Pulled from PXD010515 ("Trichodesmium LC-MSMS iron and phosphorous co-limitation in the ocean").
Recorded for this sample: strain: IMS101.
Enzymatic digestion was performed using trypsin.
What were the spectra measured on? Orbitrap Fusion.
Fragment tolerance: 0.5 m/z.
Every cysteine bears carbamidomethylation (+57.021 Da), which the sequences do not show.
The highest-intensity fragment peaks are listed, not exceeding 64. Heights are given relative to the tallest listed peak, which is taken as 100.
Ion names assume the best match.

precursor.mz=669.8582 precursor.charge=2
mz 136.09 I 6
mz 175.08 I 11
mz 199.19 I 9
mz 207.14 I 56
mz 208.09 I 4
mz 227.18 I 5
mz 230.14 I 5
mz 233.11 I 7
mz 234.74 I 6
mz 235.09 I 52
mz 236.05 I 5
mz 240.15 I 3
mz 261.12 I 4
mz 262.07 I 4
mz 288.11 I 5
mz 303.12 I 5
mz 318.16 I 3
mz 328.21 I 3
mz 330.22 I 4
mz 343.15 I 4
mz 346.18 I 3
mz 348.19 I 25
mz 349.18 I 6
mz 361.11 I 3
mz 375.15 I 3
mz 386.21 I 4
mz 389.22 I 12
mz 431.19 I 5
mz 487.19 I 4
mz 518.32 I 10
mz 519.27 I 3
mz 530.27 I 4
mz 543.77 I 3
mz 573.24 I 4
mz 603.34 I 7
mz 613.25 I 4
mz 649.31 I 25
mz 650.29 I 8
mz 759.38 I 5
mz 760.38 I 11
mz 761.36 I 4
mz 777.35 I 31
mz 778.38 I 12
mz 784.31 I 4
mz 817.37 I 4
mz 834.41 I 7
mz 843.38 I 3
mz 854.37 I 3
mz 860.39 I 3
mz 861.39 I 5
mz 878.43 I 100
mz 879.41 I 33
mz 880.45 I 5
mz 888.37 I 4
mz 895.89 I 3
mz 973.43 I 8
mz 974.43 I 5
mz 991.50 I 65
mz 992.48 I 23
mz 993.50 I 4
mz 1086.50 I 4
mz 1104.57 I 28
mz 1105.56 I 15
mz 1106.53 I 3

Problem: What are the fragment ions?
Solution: y(1)+ +R (175.08) | y(2)+ +L (288.11) | y(3)+ +T (389.22) | y(4)+ +E (518.32) | y(5)+ +M (649.31) | y(6)+ +Q (777.35) | y(7)+ +T (878.43) | y(8)+ +L (991.50) | y(9)+ +L (1104.57) | b(2)+ +SF (235.09) | b(3)+ +L (348.19) | y(6)-H2O+ (759.38) | y(6)-NH3+ (760.38) | y(7)-H2O+ (860.39) | y(7)-NH3+ (861.39) | y(8)-H2O+ (973.43) | y(9)-H2O+ (1086.50) | b(3)-H2O+ (330.22) | a(2)+ (207.14) | y(4)+ iso1 (519.27) | y(5)+ iso1 (650.29) | y(6)-NH3+ iso1 (761.36) | y(6)+ iso1 (778.38) | y(7)+ iso1 (879.41) | y(8)+ iso1 (992.48) | y(9)+ iso1 (1105.56)

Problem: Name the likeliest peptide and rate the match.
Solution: SFLLTQMETLR
Match confidence: 99%
Lower-ranked matches: none